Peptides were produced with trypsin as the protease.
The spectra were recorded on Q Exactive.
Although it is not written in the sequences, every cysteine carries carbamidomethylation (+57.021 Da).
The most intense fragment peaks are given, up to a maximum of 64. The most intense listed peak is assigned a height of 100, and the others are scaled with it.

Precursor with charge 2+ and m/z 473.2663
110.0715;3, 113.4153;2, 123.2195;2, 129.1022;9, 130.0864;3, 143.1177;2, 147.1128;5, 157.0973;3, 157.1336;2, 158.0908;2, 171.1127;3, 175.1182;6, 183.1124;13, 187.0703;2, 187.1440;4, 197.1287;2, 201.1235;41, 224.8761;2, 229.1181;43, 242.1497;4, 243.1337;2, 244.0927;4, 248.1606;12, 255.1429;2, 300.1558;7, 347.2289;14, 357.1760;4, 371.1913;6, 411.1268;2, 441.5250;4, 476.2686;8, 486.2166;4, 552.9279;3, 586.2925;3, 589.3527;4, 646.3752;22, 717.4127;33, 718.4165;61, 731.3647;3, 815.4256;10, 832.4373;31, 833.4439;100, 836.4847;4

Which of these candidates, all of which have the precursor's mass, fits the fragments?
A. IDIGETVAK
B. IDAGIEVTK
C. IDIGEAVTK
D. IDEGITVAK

Candidate B: IDAGIEVTK. Ion matches (b and y): 4 for A, 11 for B, 6 for C and 4 for D.

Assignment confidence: 99%
Peak labels:
y1	147.1128
y2	248.1606
y3	347.2289
y4	476.2686
y5	589.3527
y6	646.3752
y7	717.4127
y8	832.4373
b2	229.1181
b3	300.1558
b4	357.1760
y1-H2O	129.1022
y1-NH3	130.0864
a2	201.1235
internal GI-CO	143.1177
internal GI	171.1127
internal DA	187.0703
internal AGI	242.1497
internal IE	243.1337
internal DAG	244.0927
internal AGIE	371.1913